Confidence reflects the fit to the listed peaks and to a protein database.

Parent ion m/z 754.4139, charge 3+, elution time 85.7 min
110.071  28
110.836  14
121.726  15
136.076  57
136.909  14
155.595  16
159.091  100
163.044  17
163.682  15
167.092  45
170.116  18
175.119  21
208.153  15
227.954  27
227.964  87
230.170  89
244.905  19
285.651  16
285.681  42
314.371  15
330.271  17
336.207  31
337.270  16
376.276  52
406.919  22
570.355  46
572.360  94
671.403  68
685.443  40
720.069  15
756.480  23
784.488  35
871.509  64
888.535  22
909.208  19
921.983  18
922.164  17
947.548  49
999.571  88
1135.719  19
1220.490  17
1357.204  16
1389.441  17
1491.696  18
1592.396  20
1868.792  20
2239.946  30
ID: (tmt)-LTQIADQWEYLTH(cam)K(tmt) (confidence 90%)
Modified residues: a TMT 6/10/11-plex tag on the N-terminus, carbamidomethylation on H13 and a TMT 6/10/11-plex tag on K14
Chemical formula: C98[13C]8H163N23[15N]2O29
Monoisotopic mass: 2260.2258 Da
Precursor error: -2.6 ppm
Explained intensity: 58%
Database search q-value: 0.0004
Protein match: Spectrin alpha chain (alpha-Spec, P13395)
Protein positions: 1581-1594
Protein's organism: Drosophila melanogaster
Neutral mass: 2260.220 Da
Order not shown by the fragments: L1-Q3, W8-E9
Fragment matches:
immonium H 110.07
immonium Y 136.08
immonium W 159.09
intact tag 230.17
y_2++ 285.68
y_3++ 336.21
y_1 376.28
y_2 570.36
b_3 572.36
y_3 671.40
b_4 685.44
b_5 756.48
y_4 784.49
b_6 871.51
y_5 947.55
b_7 999.57

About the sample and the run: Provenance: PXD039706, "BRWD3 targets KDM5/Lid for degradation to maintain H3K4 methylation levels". organism=Drosophila melanogaster. Recorded for this sample: material: embryos; time: 18-24 h after egg laying; extract: anti-HA immunoprecipitation; mixed conditions: BRWD3-HA IP and Oregon-R control IP, 3 replicates each. Digestion was done with trypsin. Acquisition details: instrument Orbitrap Fusion, fragmentation HCD.